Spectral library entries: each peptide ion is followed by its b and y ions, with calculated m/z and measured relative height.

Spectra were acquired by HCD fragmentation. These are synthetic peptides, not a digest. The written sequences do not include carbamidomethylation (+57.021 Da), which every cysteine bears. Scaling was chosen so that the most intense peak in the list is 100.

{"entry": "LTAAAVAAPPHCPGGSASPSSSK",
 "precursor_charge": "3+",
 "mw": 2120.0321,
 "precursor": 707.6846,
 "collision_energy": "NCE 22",
 "mass": [147.1128,161.0921,215.1390,234.1448,286.1761,321.1768,357.2133,428.2504,481.2329,505.2617,527.3188,561.2482,598.3559,629.7776,663.3308,669.3930,678.3041,726.8304,729.8616,762.3490,797.8676,807.3843,847.4017,882.9203,918.4389,953.9575,961.4585,1004.4813],
 "I": [1,1,7,1,3,1,9,10,1,2,13,2,5,3,2,13,4,100,2,44,48,2,32,19,8,10,4,4],
 "ion": ["y1","y3(2+)","b2","y2","b3","y3","b4","b5","y11(2+)","y5","b6","y12(2+)","b7","y13(2+)","y7","b8","y14(2+)","y15(2+)","b16(2+)","y16(2+)","y17(2+)","y9","y18(2+)","y19(2+)","y20(2+)","y21(2+)","y11","y22(2+)"]}

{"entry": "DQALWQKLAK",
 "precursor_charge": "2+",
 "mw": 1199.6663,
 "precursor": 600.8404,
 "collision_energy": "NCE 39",
 "mass": [147.1128,218.1499,244.0928,315.1299,331.2340,387.2371,428.2140,443.7791,459.3289,479.2976,587.3875,614.2933,742.3519,773.4669,886.5509,957.5880,983.5309,1054.5680],
 "I": [26,19,100,63,13,3,10,1,20,2,12,4,1,29,12,12,1,1],
 "ion": ["y1","y2","b2","b3","y3","y6(2+)","b4","y7(2+)","y4","y8(2+)","y5","b5","b6","y6","y7","y8","b8","b9"]}

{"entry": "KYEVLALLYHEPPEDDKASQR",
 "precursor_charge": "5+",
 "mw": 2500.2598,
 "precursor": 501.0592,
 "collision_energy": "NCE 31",
 "mass": [175.1190,292.1656,295.1745,303.1775,317.1840,352.6879,381.5194,390.2096,410.2014,421.2082,461.2467,470.2199,474.7227,520.2766,523.2491,524.5743,562.2690,571.7755,589.3416,599.9637,599.9734,623.6428,633.3607,636.2968,661.3375,680.3690,704.3978,704.8262,786.3578,817.4818,819.3955,842.8999,948.4381,1045.4908,1142.5437,1271.5862],
 "I": [8,5,10,2,2,30,2,15,10,17,45,33,3,70,27,27,31,100,12,28,28,35,29,10,2,2,27,18,10,5,9,6,5,10,25,3],
 "ion": ["y1","b2","y5(2+)","y2","b5(2+)","y6(2+)","y10(3+)","y3","y7(2+)","b3","y4","y12(3+)","y8(2+)","b4","y9(2+)","y13(3+)","y14(3+)","y10(2+)","y5","y15(3+)","b15(3+)","y16(3+)","b5","y11(2+)","y17(3+)","b11(2+)","b6","y12(2+)","y13(2+)","b7","y7","y14(2+)","y8","y9","y10","y11"]}

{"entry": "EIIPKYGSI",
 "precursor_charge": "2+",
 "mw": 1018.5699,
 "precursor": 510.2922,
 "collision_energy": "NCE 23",
 "mass": [132.1019,219.1339,243.1339,276.1554,332.6869,356.2180,389.2289,439.2187,444.7449,567.3137,664.3665,777.4505,801.4505,888.4825],
 "I": [4,1,28,1,30,6,10,1,1,3,100,18,1,2],
 "ion": ["y1","y2","b2","y3","y6(2+)","b3","y7(2+)","y4","b8(2+)","y5","y6","y7","b7","b8"]}

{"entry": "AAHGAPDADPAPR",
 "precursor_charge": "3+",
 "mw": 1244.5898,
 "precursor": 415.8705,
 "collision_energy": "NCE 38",
 "mass": [175.1190,220.6344,253.1295,272.1717,280.1404,310.6430,337.1619,343.2088,346.1616,408.1990,440.2616,555.2885,620.2787,691.3158],
 "I": [24,32,6,34,13,7,26,27,3,54,100,4,24,5],
 "ion": ["y1","y4(2+)","b6(2+)","y2","b3","b7(2+)","b4","y3","b8(2+)","b5","y4","y5","b7","b8"]}

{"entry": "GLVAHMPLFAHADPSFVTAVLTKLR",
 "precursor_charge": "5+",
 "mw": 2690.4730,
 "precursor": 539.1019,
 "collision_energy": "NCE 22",
 "mass": [171.1128,270.1812,301.1992,315.7185,334.2220,365.2527,383.2448,400.7713,444.6064,451.2951,454.2325,478.2773,500.8293,515.5941,517.3456,552.3140,574.3635,575.9930,609.3177,617.8795,625.0159,630.4297,662.7106,666.4059,680.8452,695.0615,723.9194,729.3715,729.4981,738.7416,759.4379,772.8876,784.4279,800.5353,846.4218,895.9560,901.5829],
 "I": [49,5,4,3,11,9,13,12,3,100,3,4,70,5,10,7,46,4,5,3,19,14,4,10,25,26,2,5,6,13,4,40,3,6,36,3,2],
 "ion": ["b2","b3","y8(3+)","y5(2+)","y9(3+)","y6(2+)","y10(3+)","y7(2+)","y12(3+)","y8(2+)","b13(3+)","b5","y9(2+)","b15(3+)","y4","y15(3+)","y10(2+)","y16(3+)","b6","y11(2+)","y17(3+)","y5","y18(3+)","y12(2+)","b13(2+)","y19(3+)","y13(2+)","b14(2+)","y6","y20(3+)","y14(2+)","b15(2+)","y21(3+)","y7","b16(2+)","b17(2+)","y8"]}

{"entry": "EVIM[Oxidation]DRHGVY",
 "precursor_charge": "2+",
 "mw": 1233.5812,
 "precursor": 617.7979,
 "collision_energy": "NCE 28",
 "mass": [182.0812,229.1183,281.1496,338.1711,342.2024,447.2003,449.2160,475.2299,477.7267,503.7424,527.2609,553.2766,604.2647,631.3311,746.3580,893.3934,897.4247,1006.4775],
 "I": [78,42,4,4,5,13,8,9,62,48,100,76,7,18,22,39,13,31],
 "ion": ["y1","b2","y2","y3","b3","y7(2+)","b7(2+)","y4","b8(2+)","y8(2+)","b9(2+)","y9(2+)","b5","y5","y6","y7","b7","y8"]}

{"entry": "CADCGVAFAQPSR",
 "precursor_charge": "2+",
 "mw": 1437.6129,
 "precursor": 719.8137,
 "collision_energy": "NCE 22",
 "mass": [175.1190,232.0750,347.1020,359.2037,487.2623,507.1326,558.2994,663.2225,705.3679,734.2596,776.4050,875.4734,881.3281,932.4948,952.3652,1080.4237,1092.5255,1207.5525],
 "I": [7,9,25,74,24,15,40,32,52,18,100,8,9,37,17,37,28,32],
 "ion": ["y1","b2","b3","y3","y4","b4","y5","b6","y6","b7","y7","y8","b8","y9","b9","b10","y10","y11"]}